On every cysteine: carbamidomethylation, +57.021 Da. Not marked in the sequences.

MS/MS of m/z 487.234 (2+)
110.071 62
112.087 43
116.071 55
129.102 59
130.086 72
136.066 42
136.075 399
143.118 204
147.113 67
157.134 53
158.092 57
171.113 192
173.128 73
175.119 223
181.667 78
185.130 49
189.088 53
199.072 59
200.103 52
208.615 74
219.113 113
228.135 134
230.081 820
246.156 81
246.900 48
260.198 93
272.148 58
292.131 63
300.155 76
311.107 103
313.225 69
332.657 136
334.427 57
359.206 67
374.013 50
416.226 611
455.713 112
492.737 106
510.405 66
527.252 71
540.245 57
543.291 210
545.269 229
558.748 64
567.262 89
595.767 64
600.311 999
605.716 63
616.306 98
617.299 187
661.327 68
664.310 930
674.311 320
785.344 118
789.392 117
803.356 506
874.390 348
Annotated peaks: {"y(1) +R": 175.12, "y(4) +PSG": 416.23, "y(4)^2+": 208.62, "y(5) +E": 545.27, "y(6) +E": 674.31, "y(7) +E": 803.36, "y(8) +A": 874.39, "b(2) +VA": 171.11, "b(3) +E": 300.16, "y(1)-NH3": 158.09, "y(4)-NH3^2+": 200.10, "y(5)-H2O": 527.25, "y(7)-H2O": 785.34, "a(2)": 143.12, "immonium R-NH3": 112.09}
Possible sequences:
#1 VAEEEPSGR | 0.99
Modified residues: none
Elemental formula: C39H64N12O17
Monoisotopic mass: 972.4512 Da
Explained intensity: 33%
Bonds covered: 6 of 8
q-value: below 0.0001
Source protein: Possible thioredoxin protein (Thiol-disulfide interchange protein) (Rv0526, O06392)
Position in protein: 202-210
Measured neutral mass: 972.453 Da
Residues the ladder does not order: P6-G8

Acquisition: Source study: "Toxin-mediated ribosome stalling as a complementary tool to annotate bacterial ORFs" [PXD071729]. The sample under study is from Mycobacterium tuberculosis H37Rv. Enzymatic digestion was performed using trypsin. Measured on Orbitrap Eclipse.